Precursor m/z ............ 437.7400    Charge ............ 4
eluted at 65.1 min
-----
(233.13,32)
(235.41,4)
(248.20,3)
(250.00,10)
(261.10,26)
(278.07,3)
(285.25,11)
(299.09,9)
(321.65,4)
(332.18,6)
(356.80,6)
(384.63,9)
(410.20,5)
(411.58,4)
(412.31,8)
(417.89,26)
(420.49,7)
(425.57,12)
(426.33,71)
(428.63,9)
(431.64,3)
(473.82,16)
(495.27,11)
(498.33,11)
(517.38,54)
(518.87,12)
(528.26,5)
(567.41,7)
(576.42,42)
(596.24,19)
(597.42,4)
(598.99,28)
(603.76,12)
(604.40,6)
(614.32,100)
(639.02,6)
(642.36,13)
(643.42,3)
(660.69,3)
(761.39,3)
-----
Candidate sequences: unassigned
Measured neutral mass: 1746.931 Da

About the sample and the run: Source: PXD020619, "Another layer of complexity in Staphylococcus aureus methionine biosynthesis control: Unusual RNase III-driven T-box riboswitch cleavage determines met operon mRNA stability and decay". In terms of species, the sample is from Staphylococcus aureus subsp. aureus str. Newman. Proteins were proteolysed with trypsin. The technique used to fragment the peptides was CID. The fragment scans are low resolution (about ±0.5 m/z).